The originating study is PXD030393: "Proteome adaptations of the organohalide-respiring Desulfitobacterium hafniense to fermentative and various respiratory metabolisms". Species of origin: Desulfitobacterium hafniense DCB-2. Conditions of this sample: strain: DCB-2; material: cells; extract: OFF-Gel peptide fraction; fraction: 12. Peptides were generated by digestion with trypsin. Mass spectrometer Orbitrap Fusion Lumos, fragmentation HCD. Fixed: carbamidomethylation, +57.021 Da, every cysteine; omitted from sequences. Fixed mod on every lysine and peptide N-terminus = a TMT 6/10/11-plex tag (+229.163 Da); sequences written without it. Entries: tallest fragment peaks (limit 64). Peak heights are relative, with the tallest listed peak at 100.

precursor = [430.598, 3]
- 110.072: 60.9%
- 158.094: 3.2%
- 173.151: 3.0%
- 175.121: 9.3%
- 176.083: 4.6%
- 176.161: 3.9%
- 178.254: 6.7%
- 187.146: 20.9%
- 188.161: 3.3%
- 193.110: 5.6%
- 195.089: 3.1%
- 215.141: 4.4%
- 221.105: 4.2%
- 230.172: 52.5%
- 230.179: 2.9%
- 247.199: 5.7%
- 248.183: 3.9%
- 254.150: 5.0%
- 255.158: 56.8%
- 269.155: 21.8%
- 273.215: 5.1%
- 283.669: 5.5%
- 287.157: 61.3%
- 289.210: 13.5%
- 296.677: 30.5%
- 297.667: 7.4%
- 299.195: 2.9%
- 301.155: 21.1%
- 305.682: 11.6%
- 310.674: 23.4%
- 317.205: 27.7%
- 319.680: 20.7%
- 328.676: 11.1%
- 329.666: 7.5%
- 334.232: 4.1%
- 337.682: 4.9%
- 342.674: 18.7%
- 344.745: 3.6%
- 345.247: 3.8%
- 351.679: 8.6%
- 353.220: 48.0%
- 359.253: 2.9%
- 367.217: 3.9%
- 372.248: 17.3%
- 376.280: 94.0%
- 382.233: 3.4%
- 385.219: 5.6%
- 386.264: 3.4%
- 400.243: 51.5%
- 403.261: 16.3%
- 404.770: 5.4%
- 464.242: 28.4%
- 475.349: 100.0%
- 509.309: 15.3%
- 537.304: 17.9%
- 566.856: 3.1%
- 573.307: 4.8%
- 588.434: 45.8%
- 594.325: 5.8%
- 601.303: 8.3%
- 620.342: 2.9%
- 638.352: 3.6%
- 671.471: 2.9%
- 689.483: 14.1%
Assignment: SM(ox)HTLVK [99%]
PTMs: oxidation on M2
Formula: C51[13C]8H102N12[15N]2O15S
Share of listed intensity explained: 57%
Cleavages seen: 6 of 6
Protein match: histidine kinase (Dhaf_3868, B8FS96)
Protein positions: 182-188
Precursor neutral mass: 1288.772 Da
Residues the ladder does not order: none
Fragment assignments: {"Imm-H": 110.072, "int(TL-CO)": 187.146, "int(TL)": 215.141, "intact tag": 230.172, "a1": 289.210, "b3^2+": 301.155, "b1": 317.205, "b4-H2O^2+": 342.674, "y4^2+": 345.247, "b4^2+": 351.679, "y1-NH3": 359.253, "y1": 376.280, "b2-CH4SO": 400.243, "y5-H2O^2+": 404.770, "b2": 464.242, "y2": 475.349, "b3-CH4SO": 537.304, "a3": 573.307, "y3": 588.434, "b3": 601.303, "b4-CH4SO": 638.352, "y4-H2O": 671.471, "y4": 689.483}